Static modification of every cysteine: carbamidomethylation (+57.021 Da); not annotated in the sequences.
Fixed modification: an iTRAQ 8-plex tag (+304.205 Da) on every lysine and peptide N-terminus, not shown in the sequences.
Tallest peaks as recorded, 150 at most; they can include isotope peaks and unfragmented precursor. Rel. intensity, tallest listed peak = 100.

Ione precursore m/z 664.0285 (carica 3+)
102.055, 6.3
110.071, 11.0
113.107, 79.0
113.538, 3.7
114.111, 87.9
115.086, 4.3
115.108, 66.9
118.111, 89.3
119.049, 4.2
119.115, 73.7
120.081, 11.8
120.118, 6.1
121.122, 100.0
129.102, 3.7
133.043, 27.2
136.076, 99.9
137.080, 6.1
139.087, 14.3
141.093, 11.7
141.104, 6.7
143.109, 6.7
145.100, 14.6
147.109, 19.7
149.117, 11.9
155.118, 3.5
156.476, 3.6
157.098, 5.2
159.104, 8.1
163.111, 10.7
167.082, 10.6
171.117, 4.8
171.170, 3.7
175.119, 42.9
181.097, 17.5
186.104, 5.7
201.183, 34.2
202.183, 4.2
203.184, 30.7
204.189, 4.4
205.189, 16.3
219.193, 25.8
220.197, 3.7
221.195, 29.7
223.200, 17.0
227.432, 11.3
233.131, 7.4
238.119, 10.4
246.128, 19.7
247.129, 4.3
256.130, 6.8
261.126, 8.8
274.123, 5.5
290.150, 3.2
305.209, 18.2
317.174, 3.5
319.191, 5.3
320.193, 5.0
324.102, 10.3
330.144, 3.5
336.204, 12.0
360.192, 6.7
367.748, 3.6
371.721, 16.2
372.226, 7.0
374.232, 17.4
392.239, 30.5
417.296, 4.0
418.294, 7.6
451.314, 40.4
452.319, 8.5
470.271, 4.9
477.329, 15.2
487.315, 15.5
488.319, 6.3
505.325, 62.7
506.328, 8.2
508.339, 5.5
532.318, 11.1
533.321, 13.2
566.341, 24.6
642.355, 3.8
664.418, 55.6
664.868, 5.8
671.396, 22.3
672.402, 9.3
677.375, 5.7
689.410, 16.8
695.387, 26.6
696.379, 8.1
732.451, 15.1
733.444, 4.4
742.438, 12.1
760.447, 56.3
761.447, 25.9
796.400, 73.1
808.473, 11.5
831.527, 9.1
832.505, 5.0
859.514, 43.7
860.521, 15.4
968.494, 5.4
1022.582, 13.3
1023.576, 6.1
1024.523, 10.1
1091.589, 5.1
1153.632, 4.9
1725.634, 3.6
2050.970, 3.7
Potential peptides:
1) SLPSAVYCIEDK	99%
Error: -3.3 ppm; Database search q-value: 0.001; Observed mass: 1989.064 Da
Ions assigned:
ion	m/z
Imm-E	102.055
reporter ion	113.107
reporter ion	114.111
reporter ion	115.108
reporter ion	118.111
reporter ion	119.115
reporter ion	120.118
reporter ion	121.122
Imm-C(cam)	133.043
Imm-Y	136.076
Imm-Y M+1	137.080
internal PSA-H2O	238.119
internal PSA	256.130
intact tag	305.209
b1	392.239
y1	451.314
y1 M+1	452.319
a2	477.329
b2-H2O	487.315
b2-H2O M+1	488.319
b2	505.325
b2 M+1	506.328
y2	566.341
b4-H2O	671.396
b4-H2O M+1	672.402
y3-H2O	677.375
b4	689.410
y3	695.387
a5	732.451
b5-H2O	742.438
b5	760.447
b5 M+1	761.447
y4	808.473
b6	859.514
b6 M+1	860.521
y5	968.494
b7	1022.582

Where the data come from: The origin of the sample is Capra hircus. Sample conditions: strain: Anhui white goat; material: ovary; itraq mix: prepubertal and pubertal ovaries. Protease used: trypsin. MS instrument: Q Exactive HF.